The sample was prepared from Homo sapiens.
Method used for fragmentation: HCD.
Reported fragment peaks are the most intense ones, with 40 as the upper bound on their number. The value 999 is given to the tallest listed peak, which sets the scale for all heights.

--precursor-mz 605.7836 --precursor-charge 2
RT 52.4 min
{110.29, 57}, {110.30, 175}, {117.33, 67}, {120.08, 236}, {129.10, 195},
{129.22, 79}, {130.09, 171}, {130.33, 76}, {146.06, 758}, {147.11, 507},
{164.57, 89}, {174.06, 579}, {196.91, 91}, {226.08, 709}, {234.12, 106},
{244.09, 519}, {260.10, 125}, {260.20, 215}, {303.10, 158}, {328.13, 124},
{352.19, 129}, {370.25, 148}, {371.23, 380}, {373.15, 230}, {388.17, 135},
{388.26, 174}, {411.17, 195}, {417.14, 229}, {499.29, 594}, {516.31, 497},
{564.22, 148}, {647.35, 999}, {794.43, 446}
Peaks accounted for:
147.11,y1
260.20,y2
388.26,y3
516.31,y4
647.35,y5
794.43,y6
174.06,b1
303.10,b2
417.14,b3
564.22,b4
129.10,y1-H2O
130.09,y1-NH3
370.25,y3-H2O
371.23,y3-NH3
499.29,y4-NH3
146.06,a1
226.08,EN-H2O internal
244.09,EN internal
388.17,MQQ internal
120.08,F immonium
Rank 1: [Acetyl]-MENFMQQLK (99%)
Calculated monoisotopic mass: 1209.5522 Da; Share of listed intensity explained: 83%; Bonds covered: 8 of 8